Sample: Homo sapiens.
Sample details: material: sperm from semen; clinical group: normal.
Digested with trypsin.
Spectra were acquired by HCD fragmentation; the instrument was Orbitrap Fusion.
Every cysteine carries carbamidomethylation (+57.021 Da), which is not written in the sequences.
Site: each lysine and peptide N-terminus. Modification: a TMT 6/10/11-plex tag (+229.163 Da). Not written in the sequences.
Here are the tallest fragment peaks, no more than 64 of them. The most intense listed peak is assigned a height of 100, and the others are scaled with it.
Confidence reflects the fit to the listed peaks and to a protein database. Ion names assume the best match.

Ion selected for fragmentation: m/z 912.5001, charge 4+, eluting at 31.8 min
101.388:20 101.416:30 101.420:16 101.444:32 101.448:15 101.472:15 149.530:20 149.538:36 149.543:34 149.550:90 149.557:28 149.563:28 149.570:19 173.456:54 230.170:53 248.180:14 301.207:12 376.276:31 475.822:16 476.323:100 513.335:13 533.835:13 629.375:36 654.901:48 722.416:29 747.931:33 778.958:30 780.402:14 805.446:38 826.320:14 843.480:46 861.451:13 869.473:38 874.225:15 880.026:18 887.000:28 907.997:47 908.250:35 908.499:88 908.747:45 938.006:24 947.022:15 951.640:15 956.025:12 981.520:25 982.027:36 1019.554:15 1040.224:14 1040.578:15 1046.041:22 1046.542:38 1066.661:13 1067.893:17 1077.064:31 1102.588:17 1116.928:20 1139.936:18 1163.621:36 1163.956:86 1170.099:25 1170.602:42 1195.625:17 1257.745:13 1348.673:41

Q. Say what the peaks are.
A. y4++ = 476.323, parent-NH3++++ isotope = 908.499, whole tag = 230.170, y7++ = 654.901, parent-H2O++++ = 907.997, b10++ = 843.480, parent-NH3++++ 2nd isotope = 908.747, b16++ isotope = 1170.602, b19++ = 1348.673, y10++ = 805.446, y11++ = 869.473, y14++ isotope = 1046.542, y13++ isotope = 982.027, b7++ = 629.375, parent-NH3++++ = 908.250, y9++ = 747.931, y1 = 376.276, b14++ = 1077.064, b9++ = 778.958, b8++ = 722.416, b11++ = 887.000, y13++ = 981.520, b16++ = 1170.099, y12++ = 938.006, y14++ = 1046.041, y15++ = 1102.588, y16++ = 1195.625, b13++ = 1019.554, y4 = 951.640, y20+++ = 1040.224, b16+++ = 780.402, y5++ = 533.835, y5 = 1066.661, b7 = 1257.745, b1 = 301.207

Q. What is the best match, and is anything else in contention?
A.
  AVEEKIEWLESHQDADIEDFKAK (confidence 0.99)

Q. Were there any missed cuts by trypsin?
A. Count: 2. Location: after K5 and K21.